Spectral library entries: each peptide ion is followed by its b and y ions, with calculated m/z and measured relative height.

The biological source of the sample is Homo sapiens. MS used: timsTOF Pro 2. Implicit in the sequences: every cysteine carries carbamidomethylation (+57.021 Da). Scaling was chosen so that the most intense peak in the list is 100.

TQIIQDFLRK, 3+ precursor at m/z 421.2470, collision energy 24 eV
230.114 34 [b2];
282.187 69 [y4^2];
416.298 61 [y3];
460.272 60 [y7^2];
516.814 80 [y8^2];
563.366 100 [y4];
584.340 26 [b5];
678.393 37 [y5];
806.452 77 [y6];
919.536 52 [y7]

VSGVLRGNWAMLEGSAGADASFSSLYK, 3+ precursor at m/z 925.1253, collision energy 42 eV
244.129 8 [b3];
586.306 100 [b11^2];
669.404 38 [b7];
707.369 71 [b13^2];
744.393 46 [y6];
843.425 86 [b17^2];
878.944 72 [b18^2];
902.462 60 [y8];
1017.489 54 [y9];
1040.564 36 [b10];
1088.526 56 [y10];
1145.547 7 [y11];
1171.604 60 [b11];
1216.584 18 [y12];
1284.688 58 [b12];
1303.616 50 [y13];
1360.638 32 [y14]

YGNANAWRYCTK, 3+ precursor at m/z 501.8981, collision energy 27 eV
221.092 24 [b2];
335.135 30 [b3];
364.181 28 [y5^2];
406.172 25 [b4];
408.191 28 [y3];
457.221 8 [y6^2];
492.740 28 [y7^2];
549.761 42 [y8^2];
571.254 25 [y4];
585.280 46 [y9^2];
642.301 100 [y10^2];
670.812 69 [y11^2];
727.356 25 [y5];
913.435 18 [y6];
933.433 15 [b8];
984.472 23 [y7];
1098.515 32 [y8]

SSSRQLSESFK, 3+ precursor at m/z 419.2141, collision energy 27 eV
294.181 57 [y2];
330.177 47 [b6^2];
381.213 100 [y3];
418.204 54 [b4];
419.719 71 [y7^2];
497.769 69 [y8^2];
510.256 75 [y4];
541.285 63 [y9^2];
546.263 33 [b5];
584.801 47 [y10^2];
597.288 59 [y5];
659.347 75 [b6];
710.372 29 [y6];
838.430 38 [y7];
875.422 31 [b8];
962.454 29 [b9]

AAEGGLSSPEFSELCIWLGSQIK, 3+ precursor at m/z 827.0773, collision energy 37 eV
260.197 13 [y2];
272.124 21 [b3];
329.146 30 [b4];
386.167 10 [b5];
388.255 41 [y3];
416.240 28 [y7^2];
472.782 25 [y8^2];
475.287 37 [y4];
499.251 16 [b6];
532.309 100 [y5];
552.797 37 [y9^2];
586.283 15 [b7];
609.339 33 [y10^2];
645.393 74 [y6];
673.315 56 [b8];
673.860 26 [y11^2];
770.368 10 [b9];
831.472 77 [y7];
855.432 12 [y14^2];
899.411 36 [b10];
903.958 39 [y15^2];
944.556 40 [y8];
947.474 24 [y16^2];
990.990 2 [y17^2];
1046.479 18 [b11];
1047.532 9 [y18^2];
1104.554 16 [y20^2];
1104.587 64 [y9];
1133.511 32 [b12];
1169.075 24 [y21^2];
1217.671 2 [y10];
1262.554 22 [b13];
1346.714 16 [y11];
1375.638 12 [b14];
1433.746 11 [y12];
1535.668 15 [b15]

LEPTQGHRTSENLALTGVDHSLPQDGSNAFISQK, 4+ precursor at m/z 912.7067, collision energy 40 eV
243.134 42 [b2];
362.203 43 [y3];
404.222 33 [y7^2];
475.287 100 [y4];
622.356 26 [y5];
646.318 45 [y12^2];
675.823 60 [b12^2];
732.365 49 [b13^2];
746.376 47 [y14^2];
763.373 5 [b7];
767.884 42 [b14^2];
814.905 59 [y15^2];
824.426 57 [b15^2];
894.468 30 [y8];
919.474 4 [b8];
950.463 24 [y18^2];
951.489 33 [y9];
1000.987 50 [y19^2];
1010.508 37 [b19^2];
1057.529 28 [y20^2];
1066.516 28 [y10];
1093.048 22 [y21^2];
1179.096 44 [b22^2];
1194.575 32 [y11];
1236.597 5 [b11];
1291.628 26 [y12];
1291.651 23 [b24^2];
1404.712 24 [y13]

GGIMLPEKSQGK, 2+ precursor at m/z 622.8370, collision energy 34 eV
228.134 14 [b3];
332.193 13 [y3];
359.175 28 [b4];
419.225 15 [y4];
472.259 7 [b5];
547.320 8 [y5];
676.362 10 [y6];
698.354 7 [b7];
773.415 100 [y7];
826.449 9 [b8];
886.499 15 [y8];
913.481 4 [b9];
1017.540 11 [y9];
1041.540 5 [b10];
1098.561 6 [b11];
1130.624 6 [y10]